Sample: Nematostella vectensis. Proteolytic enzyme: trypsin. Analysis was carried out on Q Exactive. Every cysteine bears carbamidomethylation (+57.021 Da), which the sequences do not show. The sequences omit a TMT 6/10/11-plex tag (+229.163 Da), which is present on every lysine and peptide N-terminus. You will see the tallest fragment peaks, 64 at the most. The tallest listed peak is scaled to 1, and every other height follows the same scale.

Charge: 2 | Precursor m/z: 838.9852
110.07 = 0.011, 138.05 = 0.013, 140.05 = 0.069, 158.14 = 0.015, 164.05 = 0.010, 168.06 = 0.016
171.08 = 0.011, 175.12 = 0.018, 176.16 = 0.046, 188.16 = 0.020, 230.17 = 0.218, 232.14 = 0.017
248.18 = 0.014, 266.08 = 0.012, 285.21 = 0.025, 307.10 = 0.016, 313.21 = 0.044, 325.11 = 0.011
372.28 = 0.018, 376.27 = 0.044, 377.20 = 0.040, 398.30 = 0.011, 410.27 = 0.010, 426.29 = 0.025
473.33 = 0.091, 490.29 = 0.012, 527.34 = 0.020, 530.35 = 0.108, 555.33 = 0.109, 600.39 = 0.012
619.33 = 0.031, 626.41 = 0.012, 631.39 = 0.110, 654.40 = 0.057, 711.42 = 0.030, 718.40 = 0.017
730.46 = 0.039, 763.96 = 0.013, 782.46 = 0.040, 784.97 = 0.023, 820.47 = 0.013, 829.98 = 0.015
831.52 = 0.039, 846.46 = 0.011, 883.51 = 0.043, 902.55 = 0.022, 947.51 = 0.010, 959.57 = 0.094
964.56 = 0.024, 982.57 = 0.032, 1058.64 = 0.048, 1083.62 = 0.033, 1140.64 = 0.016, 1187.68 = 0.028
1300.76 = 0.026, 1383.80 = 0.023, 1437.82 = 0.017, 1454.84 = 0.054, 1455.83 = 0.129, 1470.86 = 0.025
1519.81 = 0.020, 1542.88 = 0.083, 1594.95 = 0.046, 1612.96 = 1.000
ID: M(+15.99)LEVGATVTGPK
Confidence: secure, 99%
Modifications: oxidation on M1; Elemental formula: C68[13C]8H131N15[15N]2O22S; Mass error: -1.5 ppm; Explained intensity: 41%; Taxon: Nematostella vectensis; Order not fixed by the main ion series: none
Identified fragments: tag ion 230.17 | y1 376.27 | b1 377.20 | b2-CH4SO 426.29 | y2 473.33 | b2 490.29 | y3 530.35 | b3-CH4SO 555.33 | b3 619.33 | y4 631.39 | b4-CH4SO 654.40 | b5-CH4SO 711.42 | b4 718.40 | y5 730.46 | b6-CH4SO 782.46 | precursor-H2O++ 829.98 | b6 846.46 | b7-CH4SO 883.51 | y7 902.55 | b7 947.51 | y8 959.57 | b8-CH4SO 982.57 | y9 1058.64 | b9-CH4SO 1083.62 | b10-CH4SO 1140.64 | y10 1187.68 | y11 1300.76